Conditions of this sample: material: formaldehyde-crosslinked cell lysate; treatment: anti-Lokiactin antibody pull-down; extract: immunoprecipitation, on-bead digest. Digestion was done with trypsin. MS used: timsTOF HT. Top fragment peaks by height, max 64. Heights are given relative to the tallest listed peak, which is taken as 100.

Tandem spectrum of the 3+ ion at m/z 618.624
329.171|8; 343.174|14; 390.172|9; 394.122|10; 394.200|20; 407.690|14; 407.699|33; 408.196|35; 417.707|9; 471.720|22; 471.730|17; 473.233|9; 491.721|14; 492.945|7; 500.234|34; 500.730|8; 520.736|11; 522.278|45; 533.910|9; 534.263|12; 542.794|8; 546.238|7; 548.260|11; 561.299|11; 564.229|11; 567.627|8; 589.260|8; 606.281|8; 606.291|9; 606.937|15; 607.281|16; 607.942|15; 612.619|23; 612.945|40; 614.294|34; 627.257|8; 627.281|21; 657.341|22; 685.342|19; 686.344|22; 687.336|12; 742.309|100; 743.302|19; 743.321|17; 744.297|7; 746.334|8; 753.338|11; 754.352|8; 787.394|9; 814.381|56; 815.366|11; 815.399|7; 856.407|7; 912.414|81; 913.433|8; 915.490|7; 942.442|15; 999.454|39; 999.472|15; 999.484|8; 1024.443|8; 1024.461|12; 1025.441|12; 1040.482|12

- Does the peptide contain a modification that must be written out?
  No reportable modification.

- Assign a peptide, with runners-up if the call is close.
  LRHDYEQGIDYDMAK (99%)

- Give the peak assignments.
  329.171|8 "?"; 343.174|14 "b5++"; 390.172|9 "?"; 394.122|10 "int DYD"; 394.200|20 "?"; 407.690|14 "?"; 407.699|33 "b6++"; 408.196|35 "b6++ M+1"; 417.707|9 "?"; 471.720|22 "?"; 471.730|17 "b7++"; 473.233|9 "?"; 491.721|14 "b8-NH3++"; 492.945|7 "?"; 500.234|34 "b8++"; 500.730|8 "?"; 520.736|11 "y9++"; 522.278|45 "b4+"; 533.910|9 "?"; 534.263|12 "?"; 542.794|8 "?"; 546.238|7 "?"; 548.260|11 "b9-NH3++"; 561.299|11 "?"; 564.229|11 "?"; 567.627|8 "?"; 589.260|8 "?"; 606.281|8 "?"; 606.291|9 "?"; 606.937|15 "?"; 607.281|16 "?"; 607.942|15 "?"; 612.619|23 "p-H2O+++"; 612.945|40 "p-NH3+++"; 614.294|34 "b10++"; 627.257|8 "?"; 627.281|21 "y5+"; 657.341|22 "?"; 685.342|19 "b5+"; 686.344|22 "?"; 687.336|12 "?"; 742.309|100 "y6+"; 743.302|19 "?"; 743.321|17 "?"; 744.297|7 "?"; 746.334|8 "?"; 753.338|11 "b12++"; 754.352|8 "?"; 787.394|9 "?"; 814.381|56 "b6+"; 815.366|11 "?"; 815.399|7 "?"; 856.407|7 "?"; 912.414|81 "y8+"; 913.433|8 "?"; 915.490|7 "?"; 942.442|15 "b7+"; 999.454|39 "?"; 999.472|15 "b8+"; 999.484|8 "?"; 1024.443|8 "?"; 1024.461|12 "?"; 1025.441|12 "?"; 1040.482|12 "y9+"

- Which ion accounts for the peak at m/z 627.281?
  It is y5+ at m/z 627.281: the last 5 residues (YDMAK), charge 1+.